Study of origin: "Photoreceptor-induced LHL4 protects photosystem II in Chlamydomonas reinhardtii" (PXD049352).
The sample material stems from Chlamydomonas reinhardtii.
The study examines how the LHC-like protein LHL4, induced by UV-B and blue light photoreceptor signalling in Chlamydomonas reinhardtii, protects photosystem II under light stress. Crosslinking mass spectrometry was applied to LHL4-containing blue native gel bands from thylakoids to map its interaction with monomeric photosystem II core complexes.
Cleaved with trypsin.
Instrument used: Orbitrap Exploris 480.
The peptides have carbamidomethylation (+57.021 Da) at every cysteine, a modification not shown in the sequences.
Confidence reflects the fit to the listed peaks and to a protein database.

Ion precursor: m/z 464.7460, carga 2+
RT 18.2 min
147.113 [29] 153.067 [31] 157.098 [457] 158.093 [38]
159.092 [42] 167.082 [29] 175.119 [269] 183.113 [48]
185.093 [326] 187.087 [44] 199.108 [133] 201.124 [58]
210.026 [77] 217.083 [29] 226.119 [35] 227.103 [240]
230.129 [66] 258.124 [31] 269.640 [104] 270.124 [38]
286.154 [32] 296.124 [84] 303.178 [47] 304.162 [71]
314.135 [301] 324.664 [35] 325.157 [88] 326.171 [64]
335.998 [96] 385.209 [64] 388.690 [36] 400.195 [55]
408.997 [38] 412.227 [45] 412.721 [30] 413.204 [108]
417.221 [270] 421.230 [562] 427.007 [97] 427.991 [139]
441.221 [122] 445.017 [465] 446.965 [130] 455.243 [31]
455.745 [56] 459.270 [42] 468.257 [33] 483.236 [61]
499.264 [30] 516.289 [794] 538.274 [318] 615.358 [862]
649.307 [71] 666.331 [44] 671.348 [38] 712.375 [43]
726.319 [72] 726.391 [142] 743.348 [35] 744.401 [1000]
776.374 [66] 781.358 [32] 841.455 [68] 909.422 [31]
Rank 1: SPEVVNQR (almost certain)
Molecular formula: C38H65N13O14
Calculated monoisotopic mass: 927.4774 Da
Error: +0.1 ppm
Cleavages seen: 7 of 7
From protein: cGMP-dependent protein kinase (CHLRE_12g493250v5, A8JDQ7)
Protein positions: 306-313
Ions assigned: 175.119 = y1, 303.178 = y2, 417.221 = y3, 516.289 = y4, 615.358 = y5, 744.401 = y6, 841.455 = y7, 421.230 = y7^2+, 185.093 = b2, 314.135 = b3, 413.204 = b4, 158.093 = y1-17, 286.154 = y2-17, 400.195 = y3-17, 499.264 = y4-17, 726.391 = y6-18, 412.227 = y7-18^2+, 412.721 = y7-17^2+, 167.082 = b2-18, 296.124 = b3-18, 157.098 = a2, 385.209 = a4, 455.745 = parent-18^2+, 199.108 = internal-PE-28, 227.103 = internal-PE, 326.171 = internal-PEV